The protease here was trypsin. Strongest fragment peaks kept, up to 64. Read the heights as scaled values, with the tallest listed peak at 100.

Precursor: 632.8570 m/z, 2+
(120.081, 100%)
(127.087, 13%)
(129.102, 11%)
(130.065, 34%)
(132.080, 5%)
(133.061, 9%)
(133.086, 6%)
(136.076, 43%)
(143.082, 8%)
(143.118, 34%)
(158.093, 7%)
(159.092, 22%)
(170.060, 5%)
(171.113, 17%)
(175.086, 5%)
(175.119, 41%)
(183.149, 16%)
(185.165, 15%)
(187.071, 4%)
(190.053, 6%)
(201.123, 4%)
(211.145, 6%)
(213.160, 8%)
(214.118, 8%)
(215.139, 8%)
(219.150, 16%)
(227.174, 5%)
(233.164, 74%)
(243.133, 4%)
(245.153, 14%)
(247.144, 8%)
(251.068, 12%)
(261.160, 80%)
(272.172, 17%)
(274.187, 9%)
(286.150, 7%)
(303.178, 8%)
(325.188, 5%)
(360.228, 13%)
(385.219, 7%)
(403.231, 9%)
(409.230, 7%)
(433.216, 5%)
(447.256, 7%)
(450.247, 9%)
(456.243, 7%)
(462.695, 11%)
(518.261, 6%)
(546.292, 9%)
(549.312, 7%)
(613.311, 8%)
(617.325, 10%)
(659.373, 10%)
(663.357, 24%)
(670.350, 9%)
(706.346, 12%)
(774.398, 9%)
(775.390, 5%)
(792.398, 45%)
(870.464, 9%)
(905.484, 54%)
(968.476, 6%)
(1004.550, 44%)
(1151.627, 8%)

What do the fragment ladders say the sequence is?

A neutral mass of 1263.699 Da follows from the precursor at m/z 632.8570 with charge 2+.

From the C-terminus, the y series, with water plus one proton (19.018) as its origin:
y1 175.119: +156.101 = R
y2 303.178: +128.059 = Q
y3 450.247: +147.069 = F
y4 549.312: +99.065 = V
y5 663.357: +114.045 = N
y6 792.398: +129.041 = E
y7 905.484: +113.086 = L/I
y8 1004.550: +99.066 = V
y9 1151.627: +147.077 = F
From: last y ion; to: whole peptide (MH+); difference: 113.08 = L/I

b ladder, read from the N-terminal end, beginning with a proton (1.007):
b2 261.160: +260.153 = tentatively F + L/I, order unknown
b3 360.228: +99.068 = V

So the match is LFVIENVFQR, and its mass works out to 1263.698 Da. The masses do not tell L from I, so that choice is not read from the ladders.

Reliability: 99%
Fragment matches: y1 +R at 175.119, y2 +Q at 303.178, y3 +F at 450.247, y4 +V at 549.312, y5 +N at 663.357, y6 +E at 792.398, y7 +I at 905.484, y8 +V at 1004.550, y9 +F at 1151.627, b2 +LF at 261.160, b3 +V at 360.228, y1-NH3 at 158.093, y2-NH3 at 286.150, y3-NH3 at 433.216, a2 at 233.164, internal-VI-CO at 185.165, internal-VI at 213.160, internal-NV at 214.118, internal-IE-CO at 215.139, internal-FV-CO at 219.150, internal-IE at 243.133, internal-FV at 247.144, internal-VIEN at 456.243, imm F at 120.081